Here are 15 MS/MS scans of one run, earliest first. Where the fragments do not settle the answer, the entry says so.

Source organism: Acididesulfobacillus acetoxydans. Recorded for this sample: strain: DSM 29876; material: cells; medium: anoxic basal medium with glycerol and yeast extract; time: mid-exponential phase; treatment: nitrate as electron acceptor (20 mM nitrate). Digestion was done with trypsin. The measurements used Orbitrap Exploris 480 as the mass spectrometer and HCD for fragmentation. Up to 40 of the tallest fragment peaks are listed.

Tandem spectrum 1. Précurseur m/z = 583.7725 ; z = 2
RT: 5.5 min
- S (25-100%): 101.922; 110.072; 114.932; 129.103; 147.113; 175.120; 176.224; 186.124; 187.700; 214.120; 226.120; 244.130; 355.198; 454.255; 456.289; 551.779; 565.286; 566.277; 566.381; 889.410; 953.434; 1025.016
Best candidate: NVM(+15.99)DQKEMR, 0.50; or NVMDQKEM(+15.99)R, 0.35
Localization is not certain.
Taxon: Acididesulfobacillus acetoxydans
Fragment ions (best match): 175.12 is y1 | 186.12 is a2 | 214.12 is b2 | 953.43 is y7

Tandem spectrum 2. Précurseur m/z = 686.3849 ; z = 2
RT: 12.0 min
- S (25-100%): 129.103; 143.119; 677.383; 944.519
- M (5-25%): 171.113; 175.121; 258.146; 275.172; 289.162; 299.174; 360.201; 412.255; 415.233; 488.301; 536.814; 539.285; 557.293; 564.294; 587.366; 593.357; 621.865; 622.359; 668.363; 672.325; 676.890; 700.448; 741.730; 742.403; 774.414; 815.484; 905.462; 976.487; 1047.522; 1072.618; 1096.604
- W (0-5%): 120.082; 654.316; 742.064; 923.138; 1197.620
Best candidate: EGLKEDIVKAGGR, 0.99
Monoisotopic mass: 1370.7518 Da | Taxon: Acididesulfobacillus acetoxydans
Fragment ions: 143.12 is internal GL-CO | 171.11 is internal GL | 175.12 is y1 | 258.15 is internal KE | 289.16 is y3 | 360.20 is y4 | 488.30 is y5 | 536.81 is y10²⁺ | 539.29 is b5-H2O | 557.29 is b5 | 587.37 is y6 | 593.36 is y11²⁺ | 621.87 is y12²⁺ | 654.32 is b6-H2O | 672.33 is b6 | 677.38 is precursor-H2O²⁺ | 700.45 is y7 | 815.48 is y8 | 944.52 is y9 | 1072.62 is y10

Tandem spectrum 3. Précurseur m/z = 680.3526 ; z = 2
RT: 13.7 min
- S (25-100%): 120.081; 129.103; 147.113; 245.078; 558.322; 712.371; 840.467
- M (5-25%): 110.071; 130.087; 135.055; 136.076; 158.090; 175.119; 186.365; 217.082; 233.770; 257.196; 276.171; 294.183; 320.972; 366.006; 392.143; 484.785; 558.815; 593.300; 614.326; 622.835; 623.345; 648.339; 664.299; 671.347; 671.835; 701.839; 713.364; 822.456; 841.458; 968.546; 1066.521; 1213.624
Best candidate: DEFKKPYSAFK, 0.99
Monoisotopic mass: 1358.6871 Da | Taxon: Acididesulfobacillus acetoxydans
Fragment ions: 120.08 is Imm-F | 129.10 is y1-H2O | 130.09 is y1-NH3 | 136.08 is Imm-Y | 147.11 is y1 | 217.08 is a2 | 245.08 is b2 | 257.20 is internal KK | 276.17 is y2-H2O | 294.18 is y2 | 392.14 is b3 | 484.79 is y8²⁺ | 558.32 is y9²⁺ | 614.33 is y10-NH3²⁺ | 622.84 is y10²⁺ | 648.34 is b5 | 671.35 is precursor-H2O²⁺ | 671.84 is precursor-NH3²⁺ | 712.37 is y6 | 822.46 is y7-H2O | 840.47 is y7 | 968.55 is y8 | 1066.52 is b9

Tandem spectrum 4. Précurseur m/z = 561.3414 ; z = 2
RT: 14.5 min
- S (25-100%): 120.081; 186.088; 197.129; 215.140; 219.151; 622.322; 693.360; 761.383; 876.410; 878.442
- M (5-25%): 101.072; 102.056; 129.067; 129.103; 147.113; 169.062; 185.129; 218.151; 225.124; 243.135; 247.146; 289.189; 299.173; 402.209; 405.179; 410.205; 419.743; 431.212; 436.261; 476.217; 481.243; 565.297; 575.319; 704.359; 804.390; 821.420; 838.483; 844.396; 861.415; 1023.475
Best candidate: LAVPAQQPIGK, 0.90
Monoisotopic mass: 1120.6604 Da | Taxon: Acididesulfobacillus acetoxydans
Fragment ions: 101.07 is Imm-Q | 129.10 is y1-H2O | 147.11 is y1 | 185.13 is b2 | 419.74 is y8²⁺ | 838.48 is y8
Further peaks fit a co-eluting peptide: VFDGEAEVTR (2+), giving 247.15 is b2 | 575.32 is y5 | 704.36 is y6 | 761.38 is y7 | 876.41 is y8 | 1023.48 is y9

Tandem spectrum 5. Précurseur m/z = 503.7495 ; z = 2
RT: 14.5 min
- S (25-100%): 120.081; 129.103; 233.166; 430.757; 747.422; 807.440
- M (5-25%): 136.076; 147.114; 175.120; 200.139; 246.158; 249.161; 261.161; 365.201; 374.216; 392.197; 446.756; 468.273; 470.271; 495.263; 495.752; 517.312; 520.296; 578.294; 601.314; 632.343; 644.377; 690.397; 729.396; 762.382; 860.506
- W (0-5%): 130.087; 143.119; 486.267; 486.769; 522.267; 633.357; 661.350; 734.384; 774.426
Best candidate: EADIGVSMGK, 0.60
Fragment ions: 129.10 is y1-H2O | 130.09 is y1-NH3 | 147.11 is y1 | 578.29 is y6
Further peaks fit a co-eluting peptide: FLGGIKNMK (2+), giving 261.16 is b2 | 392.20 is y3 | 690.40 is y6 | 747.42 is y7 | 860.51 is y8

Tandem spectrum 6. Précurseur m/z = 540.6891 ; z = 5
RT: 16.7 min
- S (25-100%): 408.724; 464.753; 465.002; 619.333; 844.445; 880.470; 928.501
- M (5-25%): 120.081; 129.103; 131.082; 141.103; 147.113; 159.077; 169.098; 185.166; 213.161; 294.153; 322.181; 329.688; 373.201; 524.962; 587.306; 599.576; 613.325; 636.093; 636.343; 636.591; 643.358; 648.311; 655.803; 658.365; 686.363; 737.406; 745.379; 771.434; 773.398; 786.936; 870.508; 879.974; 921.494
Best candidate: ASFGREPVPADVGREPLSTEKETVK, 0.90
Monoisotopic mass: 2698.3926 Da
Fragment ions: 120.08 is Imm-F | 129.10 is y1-H2O | 131.08 is a2 | 141.10 is internal PA-CO | 147.11 is y1 | 159.08 is b2 | 169.10 is internal PA | 408.72 is y7-H2O²⁺ | 524.96 is y14³⁺ | 619.33 is y17³⁺ | 648.31 is b6 | 737.41 is y13²⁺ | 745.38 is b7 | 786.94 is y14²⁺ | 844.45 is b8 | 879.97 is y16²⁺ | 880.47 is y16²⁺+i | 921.49 is y8 | 928.50 is y17²⁺

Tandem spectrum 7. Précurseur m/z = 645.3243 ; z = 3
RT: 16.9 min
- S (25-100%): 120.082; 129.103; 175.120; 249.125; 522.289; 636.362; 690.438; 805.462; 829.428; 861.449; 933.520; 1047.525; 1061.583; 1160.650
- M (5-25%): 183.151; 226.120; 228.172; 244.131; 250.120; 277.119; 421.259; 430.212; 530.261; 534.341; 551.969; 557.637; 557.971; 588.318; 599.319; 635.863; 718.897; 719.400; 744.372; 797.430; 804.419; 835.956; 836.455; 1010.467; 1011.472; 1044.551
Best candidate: FEGLEIENVKTHQM(+15.99)SR, 0.60
Fragment ions: 120.08 is Imm-F | 175.12 is y1 | 249.13 is a2 | 277.12 is b2 | 744.37 is y12²⁺ | 829.43 is y14²⁺
Further peaks fit a co-eluting peptide: KVQQDGVIFVR (2+), giving 228.17 is b2 | 534.34 is y4 | 599.32 is b5 | 805.46 is y7 | 933.52 is y8 | 1160.65 is y10

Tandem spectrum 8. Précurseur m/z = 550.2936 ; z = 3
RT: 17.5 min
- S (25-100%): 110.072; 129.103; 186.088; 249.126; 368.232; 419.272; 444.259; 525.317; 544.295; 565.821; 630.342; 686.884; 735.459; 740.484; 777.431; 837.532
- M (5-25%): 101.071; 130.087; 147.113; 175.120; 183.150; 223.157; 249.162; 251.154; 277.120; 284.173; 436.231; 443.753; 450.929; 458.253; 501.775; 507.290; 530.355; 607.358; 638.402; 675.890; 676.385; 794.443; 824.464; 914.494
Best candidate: EFIEKDLGSEGLRR, 0.90
Monoisotopic mass: 1647.8580 Da | Taxon: Acididesulfobacillus acetoxydans
Fragment ions: 175.12 is y1 | 249.13 is a2 | 277.12 is b2 | 444.26 is y8²⁺ | 501.78 is y9²⁺ | 544.30 is precursor-H2O³⁺ | 565.82 is y10²⁺ | 630.34 is y11²⁺ | 686.88 is y12²⁺
Further peaks fit a co-eluting peptide: ANLHILDHPLIQHK (3+), giving 147.11 is y1 | 186.09 is b2 | 284.17 is y2 | 436.23 is b4 | 525.32 is y4 | 638.40 is y5 | 735.46 is y6 | 777.43 is b7 | 914.49 is b8

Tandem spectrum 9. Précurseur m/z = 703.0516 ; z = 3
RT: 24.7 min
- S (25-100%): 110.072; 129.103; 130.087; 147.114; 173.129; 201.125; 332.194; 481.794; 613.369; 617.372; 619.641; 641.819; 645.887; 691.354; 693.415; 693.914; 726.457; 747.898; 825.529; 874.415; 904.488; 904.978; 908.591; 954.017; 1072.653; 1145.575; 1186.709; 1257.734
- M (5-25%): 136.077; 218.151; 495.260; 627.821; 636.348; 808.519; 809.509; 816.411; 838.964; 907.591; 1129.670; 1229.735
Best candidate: SIVMDGRDIGTHVLPQAGLK, 0.90
Monoisotopic mass: 2106.1256 Da | Taxon: Acididesulfobacillus acetoxydans
Fragment ions: 110.07 is Imm-H | 129.10 is y1-H2O | 130.09 is y1-NH3 | 147.11 is y1 | 173.13 is a2 | 201.13 is b2 | 481.79 is y9²⁺ | 613.37 is y6 | 617.37 is y12²⁺ | 636.35 is y18³⁺ | 641.82 is b12²⁺ | 691.35 is b13²⁺ | 726.46 is y7 | 747.90 is b14²⁺ | 825.53 is y8 | 838.96 is y16²⁺ | 874.42 is b8 | 904.49 is y17²⁺ | 954.02 is y18²⁺ | 1145.58 is b11

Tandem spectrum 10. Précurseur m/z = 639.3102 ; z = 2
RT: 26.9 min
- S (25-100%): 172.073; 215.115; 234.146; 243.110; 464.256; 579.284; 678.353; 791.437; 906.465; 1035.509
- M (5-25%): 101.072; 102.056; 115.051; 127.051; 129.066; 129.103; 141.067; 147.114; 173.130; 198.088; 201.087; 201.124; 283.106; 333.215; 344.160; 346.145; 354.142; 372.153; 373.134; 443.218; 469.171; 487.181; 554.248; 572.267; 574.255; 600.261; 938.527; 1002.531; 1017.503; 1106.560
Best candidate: GGGAEDIVDMVSK, 0.99
Monoisotopic mass: 1276.5969 Da | Taxon: Acididesulfobacillus acetoxydans
Fragment ions: 101.07 is internal GA-CO | 102.06 is Imm-E | 115.05 is b2 | 129.07 is internal GA | 129.10 is y1-H2O | 147.11 is y1 | 172.07 is b3 | 201.09 is internal AE | 215.12 is a4 | 234.15 is y2 | 243.11 is b4 | 333.22 is y3 | 344.16 is a5 | 346.15 is internal VDM | 354.14 is b5-H2O | 372.15 is b5 | 373.13 is internal GAED | 443.22 is internal DIVD | 464.26 is y4 | 469.17 is b6-H2O | 487.18 is b6 | 572.27 is a7 | 579.28 is y5 | 600.26 is b7 | 678.35 is y6 | 791.44 is y7 | 906.47 is y8 | 1017.50 is y9-H2O | 1035.51 is y9

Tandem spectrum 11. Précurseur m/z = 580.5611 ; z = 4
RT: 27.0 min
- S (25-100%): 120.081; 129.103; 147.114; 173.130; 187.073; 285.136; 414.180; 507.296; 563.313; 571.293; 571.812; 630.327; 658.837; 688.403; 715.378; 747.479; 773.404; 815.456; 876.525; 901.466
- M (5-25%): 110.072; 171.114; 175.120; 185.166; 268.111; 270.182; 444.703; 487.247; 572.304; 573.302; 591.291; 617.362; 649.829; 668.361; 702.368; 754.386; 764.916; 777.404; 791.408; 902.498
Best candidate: SIKFGNGSVLGDETVLFRHDK, 0.90
Monoisotopic mass: 2318.2019 Da | Taxon: Acididesulfobacillus acetoxydans
Fragment ions: 110.07 is Imm-H | 120.08 is Imm-F | 129.10 is y1-H2O | 147.11 is y1 | 173.13 is a2 | 270.18 is internal VLG | 630.33 is y10²⁺ | 649.83 is y11-H2O²⁺ | 658.84 is y11²⁺ | 702.37 is y5 | 715.38 is y12²⁺ | 764.92 is y13²⁺ | 773.40 is b8-H2O | 791.41 is b8 | 815.46 is y6
Further peaks fit a co-eluting peptide: FHEVLQFLK (2+), giving 285.14 is b2 | 414.18 is b3 | 747.48 is y6 | 876.53 is y7 | 901.47 is b7

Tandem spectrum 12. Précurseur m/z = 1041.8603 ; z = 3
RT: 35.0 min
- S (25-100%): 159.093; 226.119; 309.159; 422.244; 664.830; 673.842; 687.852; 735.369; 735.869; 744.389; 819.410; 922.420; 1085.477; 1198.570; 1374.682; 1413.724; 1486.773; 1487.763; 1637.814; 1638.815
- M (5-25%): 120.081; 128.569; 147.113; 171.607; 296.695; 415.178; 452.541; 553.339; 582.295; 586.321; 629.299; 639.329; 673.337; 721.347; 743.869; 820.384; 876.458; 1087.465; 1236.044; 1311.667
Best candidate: WPMAQKEFQQVLPGATILYSNGDTATEK, 0.90
Monoisotopic mass: 3122.5383 Da | Taxon: Acididesulfobacillus acetoxydans
Fragment ions: 120.08 is Imm-F | 147.11 is y1 | 159.09 is Imm-W | 226.12 is internal PGA | 415.18 is b3 | 553.34 is internal PGATIL | 629.30 is b10-NH3²⁺ | 721.35 is y7 | 735.37 is b12-NH3²⁺ | 735.87 is b12-NH3²⁺+i | 743.87 is b12²⁺ | 819.41 is y16²⁺ | 922.42 is y9 | 1085.48 is y10 | 1198.57 is y11 | 1311.67 is y12 | 1486.77 is b12 | 1637.81 is y16 | 1638.82 is y16+i

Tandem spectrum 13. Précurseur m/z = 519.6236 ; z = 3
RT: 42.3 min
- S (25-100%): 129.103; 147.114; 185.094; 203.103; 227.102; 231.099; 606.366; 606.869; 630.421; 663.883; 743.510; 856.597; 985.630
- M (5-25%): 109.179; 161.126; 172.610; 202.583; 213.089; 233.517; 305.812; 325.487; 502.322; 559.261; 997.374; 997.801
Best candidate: TEDPEEIIKEILK, 0.99
Monoisotopic mass: 1555.8345 Da | Taxon: Acididesulfobacillus acetoxydans
Fragment ions: 129.10 is y1-H2O | 147.11 is y1 | 203.10 is a2 | 213.09 is b2-H2O | 227.10 is internal PE | 231.10 is b2 | 502.32 is y4 | 606.37 is y10²⁺ | 606.87 is y10²⁺+i | 630.42 is y5 | 663.88 is y11²⁺ | 743.51 is y6 | 856.60 is y7 | 985.63 is y8

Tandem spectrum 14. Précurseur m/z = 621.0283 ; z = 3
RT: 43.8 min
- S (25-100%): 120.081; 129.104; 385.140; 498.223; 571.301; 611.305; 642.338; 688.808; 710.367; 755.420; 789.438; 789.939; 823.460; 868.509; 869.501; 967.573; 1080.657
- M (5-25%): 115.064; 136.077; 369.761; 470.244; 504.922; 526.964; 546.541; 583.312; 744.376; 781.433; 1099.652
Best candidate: LGIPDGDILVLIATGTHR, 0.90
Monoisotopic mass: 1860.0469 Da
Fragment ions: 385.14 is internal PDGD | 470.24 is y4 | 498.22 is internal PDGDI | 571.30 is y5 | 611.31 is internal PDGDIL | 642.34 is y6 | 755.42 is y7 | 789.44 is y15²⁺ | 789.94 is y15²⁺+i | 868.51 is y8 | 967.57 is y9 | 1080.66 is y10

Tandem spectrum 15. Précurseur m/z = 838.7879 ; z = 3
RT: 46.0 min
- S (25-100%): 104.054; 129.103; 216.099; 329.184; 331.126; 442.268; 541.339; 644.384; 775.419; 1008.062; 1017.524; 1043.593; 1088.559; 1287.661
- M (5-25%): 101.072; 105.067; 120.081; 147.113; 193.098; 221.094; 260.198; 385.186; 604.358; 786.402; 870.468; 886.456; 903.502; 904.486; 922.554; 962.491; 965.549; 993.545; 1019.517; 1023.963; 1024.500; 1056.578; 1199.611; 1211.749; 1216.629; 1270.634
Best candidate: SQILVNAGISMLAQANQMPGMVLK, 0.99
Monoisotopic mass: 2513.3168 Da | Taxon: Acididesulfobacillus acetoxydans
Fragment ions: 101.07 is Imm-Q | 104.05 is Imm-M | 129.10 is y1-H2O | 147.11 is y1 | 216.10 is b2 | 260.20 is y2 | 329.18 is b3 | 385.19 is internal AQAN | 442.27 is b4 | 541.34 is b5 | 644.38 is y6 | 775.42 is y7 | 886.46 is y8-NH3 | 965.55 is b10-H2O | 1017.52 is y9 | 1088.56 is y10 | 1216.63 is y11 | 1270.63 is y12-NH3 | 1287.66 is y12